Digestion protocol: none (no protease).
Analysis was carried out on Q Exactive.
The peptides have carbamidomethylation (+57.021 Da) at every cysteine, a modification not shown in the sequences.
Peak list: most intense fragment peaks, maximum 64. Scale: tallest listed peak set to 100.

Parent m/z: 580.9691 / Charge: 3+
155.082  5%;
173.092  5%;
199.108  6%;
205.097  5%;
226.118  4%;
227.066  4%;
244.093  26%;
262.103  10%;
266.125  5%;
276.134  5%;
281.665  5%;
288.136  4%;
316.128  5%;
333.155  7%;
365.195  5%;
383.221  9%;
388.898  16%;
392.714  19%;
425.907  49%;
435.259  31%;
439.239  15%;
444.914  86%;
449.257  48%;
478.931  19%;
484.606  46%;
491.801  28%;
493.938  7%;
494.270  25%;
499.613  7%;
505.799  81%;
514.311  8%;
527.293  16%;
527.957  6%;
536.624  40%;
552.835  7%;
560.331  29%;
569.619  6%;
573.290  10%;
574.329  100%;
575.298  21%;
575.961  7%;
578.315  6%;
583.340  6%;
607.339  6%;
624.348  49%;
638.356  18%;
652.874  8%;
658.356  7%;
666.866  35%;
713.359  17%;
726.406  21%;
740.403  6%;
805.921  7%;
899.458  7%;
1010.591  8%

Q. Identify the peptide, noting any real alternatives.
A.
1) RRYNPPIIHQGFQD (prob. 99%)

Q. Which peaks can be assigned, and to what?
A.
m/z 262.103: y2
m/z 392.714: b6²⁺
m/z 449.257: b7²⁺
m/z 1010.591: b8
m/z 505.799: b8²⁺
m/z 574.329: b9²⁺
m/z 638.356: b10²⁺
m/z 666.866: b11²⁺
m/z 740.403: b12²⁺
m/z 244.093: y2-H2O
m/z 573.290: b4-NH3
m/z 658.356: b11-NH3²⁺
m/z 575.298: parent-NH3³⁺
m/z 333.155: internal QGF

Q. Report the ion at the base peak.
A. m/z 574.329 corresponds to b9²⁺, i.e. the first 9 residues (RRYNPPIIH), charge 2+.

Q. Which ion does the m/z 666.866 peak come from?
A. The peak at m/z 666.866 is b11²⁺: the first 11 residues (RRYNPPIIHQG), charge 2+.